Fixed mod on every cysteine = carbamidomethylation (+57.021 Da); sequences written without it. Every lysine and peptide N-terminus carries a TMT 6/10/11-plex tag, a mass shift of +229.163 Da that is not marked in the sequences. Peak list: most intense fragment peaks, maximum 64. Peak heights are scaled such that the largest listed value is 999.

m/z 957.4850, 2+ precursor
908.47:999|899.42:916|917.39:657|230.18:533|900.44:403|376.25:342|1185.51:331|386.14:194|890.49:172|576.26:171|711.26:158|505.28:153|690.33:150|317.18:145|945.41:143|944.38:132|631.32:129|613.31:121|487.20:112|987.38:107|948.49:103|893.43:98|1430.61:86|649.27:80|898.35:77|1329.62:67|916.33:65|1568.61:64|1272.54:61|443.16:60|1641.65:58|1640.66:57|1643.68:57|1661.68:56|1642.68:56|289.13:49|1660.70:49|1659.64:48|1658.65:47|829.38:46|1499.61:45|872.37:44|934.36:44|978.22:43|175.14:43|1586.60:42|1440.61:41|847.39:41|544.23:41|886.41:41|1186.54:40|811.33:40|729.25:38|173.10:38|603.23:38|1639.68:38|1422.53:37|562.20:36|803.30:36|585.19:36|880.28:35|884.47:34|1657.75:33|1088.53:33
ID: SS[+79.9663]TGSPTSPLNAEK (0.85) or SST[+79.9663]GSPTSPLNAEK (0.10)
Positional isomers that this scan does not fully resolve.
Formula: C72[13C]8H135N18[15N]2O31P | Monoisotopic mass: 1912.9549 Da | Mass error: +0.3 ppm | Share of listed intensity explained: 46% | Bond coverage: 12 of 13 | Measured neutral mass: 1912.955 Da
Marked peaks (top candidate):
289.13,a(1)
317.18,b(1)
376.25,y(1)
386.14,b(2)-98
487.20,b(3)-98
505.28,y(2)
544.23,b(4)-98
576.26,y(3)
585.19,b(3)
631.32,b(5)-98
690.33,y(4)
711.26,b(5)-18
729.25,b(5)
803.30,y(5)
829.38,b(7)-98
908.47,precursor-98^2+
916.33,b(8)-98
948.49,precursor-18^2+
987.38,y(7)
1088.53,y(8)
1185.51,y(9)
1186.54,y(9) iso1
1272.54,y(10)
1329.62,y(11)
1430.61,y(12)
1440.61,b(13)-98
1499.61,y(13)-98

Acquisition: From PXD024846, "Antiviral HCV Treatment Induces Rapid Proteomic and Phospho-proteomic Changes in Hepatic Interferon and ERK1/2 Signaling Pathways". The sample comes from Homo sapiens. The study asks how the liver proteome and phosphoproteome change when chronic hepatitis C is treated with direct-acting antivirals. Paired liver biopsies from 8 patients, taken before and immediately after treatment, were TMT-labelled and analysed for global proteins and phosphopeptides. The sample: material: liver biopsy; clinical group: chronic hepatitis C virus infection; treatment: before and after direct-acting antiviral therapy mixed in TMT plex. For these measurements the instrument was Orbitrap Fusion. Fragment masses are of low resolution, good to about 0.5 m/z.